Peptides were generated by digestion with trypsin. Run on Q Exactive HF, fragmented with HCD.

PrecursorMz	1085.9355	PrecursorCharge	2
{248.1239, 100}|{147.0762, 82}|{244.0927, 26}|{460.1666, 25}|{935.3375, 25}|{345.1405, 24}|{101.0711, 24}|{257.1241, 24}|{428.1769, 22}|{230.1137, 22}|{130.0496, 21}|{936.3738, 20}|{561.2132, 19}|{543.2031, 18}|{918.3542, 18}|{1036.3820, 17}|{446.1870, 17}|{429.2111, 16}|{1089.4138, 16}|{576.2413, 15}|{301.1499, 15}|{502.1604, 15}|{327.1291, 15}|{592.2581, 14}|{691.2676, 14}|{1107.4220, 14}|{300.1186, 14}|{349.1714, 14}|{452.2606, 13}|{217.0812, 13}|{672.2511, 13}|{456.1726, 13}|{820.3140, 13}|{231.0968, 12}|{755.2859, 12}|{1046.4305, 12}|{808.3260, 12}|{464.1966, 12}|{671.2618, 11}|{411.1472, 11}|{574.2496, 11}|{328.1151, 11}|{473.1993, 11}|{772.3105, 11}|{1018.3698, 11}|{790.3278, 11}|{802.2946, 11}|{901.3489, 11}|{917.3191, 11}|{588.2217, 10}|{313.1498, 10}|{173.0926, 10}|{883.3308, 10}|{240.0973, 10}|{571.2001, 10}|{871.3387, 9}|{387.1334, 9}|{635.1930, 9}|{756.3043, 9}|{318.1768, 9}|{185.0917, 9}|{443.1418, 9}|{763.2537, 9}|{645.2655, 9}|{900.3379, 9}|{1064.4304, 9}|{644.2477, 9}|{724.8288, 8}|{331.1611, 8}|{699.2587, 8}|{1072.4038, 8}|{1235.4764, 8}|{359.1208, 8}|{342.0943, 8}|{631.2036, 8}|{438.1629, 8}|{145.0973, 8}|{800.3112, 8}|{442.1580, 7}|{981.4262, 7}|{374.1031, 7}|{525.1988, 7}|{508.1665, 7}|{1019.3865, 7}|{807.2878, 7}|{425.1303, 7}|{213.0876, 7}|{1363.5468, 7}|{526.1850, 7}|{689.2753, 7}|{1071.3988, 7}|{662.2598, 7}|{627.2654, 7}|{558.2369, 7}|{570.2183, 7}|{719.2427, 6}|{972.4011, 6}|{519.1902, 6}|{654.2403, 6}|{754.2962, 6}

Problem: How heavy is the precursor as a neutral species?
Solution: 2169.856 Da, found by subtracting 1.00728 from the m/z and multiplying the difference by 2.

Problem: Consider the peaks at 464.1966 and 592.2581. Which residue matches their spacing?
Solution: The gap comes to 128.0615. The residue that fits is glutamine (Q), residue mass 128.0586.

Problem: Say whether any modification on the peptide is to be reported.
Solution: Yes; oxidation on M5.

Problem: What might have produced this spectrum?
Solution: TAQQM(+15.99)DEDTAQQTDQDTTQ
Match confidence: 99%

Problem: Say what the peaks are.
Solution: {"248.12": "y2", "147.08": "y1", "244.09": "int(DQ)", "460.17": "int(TDQD)", "935.34": "b8", "345.14": "int(QTD)", "101.07": "imm Q", "257.12": "int(QQ)", "230.11": "y2-H2O", "130.05": "y1-NH3", "936.37": "y8", "1036.38": "b9", "446.19": "y4-H2O", "429.21": "b4", "1089.41": "b10-H2O", "576.24": "b5", "301.15": "b3", "327.13": "int(QTD-H2O)", "592.26": "y5", "691.27": "b6", "1107.42": "b10", "349.17": "y3", "217.08": "int(DT)", "820.31": "b7", "231.10": "y2-NH3", "1046.43": "y9-H2O", "808.33": "y7", "464.20": "y4", "574.25": "y5-H2O", "473.20": "int(QQTD)", "1018.37": "b9-H2O", "790.33": "y7-H2O", "802.29": "b7-H2O", "917.32": "b8-H2O", "173.09": "b2", "871.34": "b8-CH4SO", "1064.43": "y9", "331.16": "y3-H2O", "1235.48": "b11", "359.12": "int(DQD)", "145.10": "a2", "1363.55": "b12", "689.28": "y6-H2O", "558.24": "b5-H2O"}

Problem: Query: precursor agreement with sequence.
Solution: A theoretical m/z of 1085.9375 puts the error at -1.8 ppm.

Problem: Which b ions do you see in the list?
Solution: b2, b3, b4, b5, b6, b7, b8, b9, b10, b11 and b12.